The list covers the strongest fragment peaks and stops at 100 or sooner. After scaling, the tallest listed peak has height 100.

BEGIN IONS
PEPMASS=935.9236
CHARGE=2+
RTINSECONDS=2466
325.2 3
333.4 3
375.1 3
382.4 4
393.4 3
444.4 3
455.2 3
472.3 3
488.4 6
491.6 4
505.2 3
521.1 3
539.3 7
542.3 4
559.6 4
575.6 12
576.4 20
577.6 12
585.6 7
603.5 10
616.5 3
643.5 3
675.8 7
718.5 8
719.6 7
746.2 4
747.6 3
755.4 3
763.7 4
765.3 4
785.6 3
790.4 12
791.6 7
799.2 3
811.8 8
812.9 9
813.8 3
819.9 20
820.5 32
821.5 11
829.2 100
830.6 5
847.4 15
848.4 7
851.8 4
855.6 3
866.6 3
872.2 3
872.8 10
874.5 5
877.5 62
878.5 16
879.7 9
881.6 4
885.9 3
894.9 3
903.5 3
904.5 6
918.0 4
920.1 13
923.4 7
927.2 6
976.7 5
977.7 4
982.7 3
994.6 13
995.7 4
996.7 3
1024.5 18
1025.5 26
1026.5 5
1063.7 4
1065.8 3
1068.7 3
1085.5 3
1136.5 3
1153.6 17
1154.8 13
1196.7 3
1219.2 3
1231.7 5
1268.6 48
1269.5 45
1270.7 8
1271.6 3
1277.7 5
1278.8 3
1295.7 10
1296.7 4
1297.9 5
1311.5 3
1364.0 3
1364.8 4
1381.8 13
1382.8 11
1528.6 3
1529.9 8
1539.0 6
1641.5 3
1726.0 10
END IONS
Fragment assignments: 333.4 y3; 576.4 y5; 790.4 y7; 877.5 y8; 1024.5 y9; 1153.6 y10; 1268.6 y11; 1381.8 y12; 829.2 y14++; 603.5 b5; 718.5 b6; 847.4 b7; 994.6 b8; 1196.7 b10; 1295.7 b11; 1539.0 b13; 1136.5 y10-NH3; 325.2 b3-H2O; 472.3 b4-H2O; 830.6 b7-NH3; 1063.7 b9-H2O; 1277.7 b11-H2O; 791.6 y7 M+1; 848.4 b7 M+1; 878.5 y8 M+1; 995.7 b8 M+1; 1154.8 y10 M+1; 1269.5 y11 M+1; 1278.8 b11-H2O M+1; 1296.7 b11 M+1; 1382.8 y12 M+1
Leading candidate: TIQM[Oxidation]IDEFSDVNEGEK
Chance of being right: 99%
Runners-up: nothing close
Modified residues: oxidation on M4; Error: +1.3 ppm; Explained intensity: 55%; Bonds covered: 10 of 15; From protein: Polycomb protein Su(z)12 (Su(z)12, Q9NJG9); Position in protein: 560-575; Observed mass: 1869.833 Da

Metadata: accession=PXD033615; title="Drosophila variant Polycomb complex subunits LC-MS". The sample is from Drosophila melanogaster. Affinity purification mass spectrometry of crosslinked Polycomb complex subunits from Drosophila embryo nuclei was used to identify alternative PRC2 forms and variant PRC1 complexes. Tagged bait proteins were purified with BioTAP-XL tandem affinity purification or a split-tag approach that requires two subunits to be tagged at once. Experimental condition: material: embryo nuclear extract; time: 12 to 24 h embryos; treatment: bait Jarid2; genotype: BioTAP-tagged transgenic line; method: BioTAP-XL affinity purification. Enzyme used for proteolysis: trypsin. Ions fragmented via CID. Fragment m/z values are accurate only to about 0.5.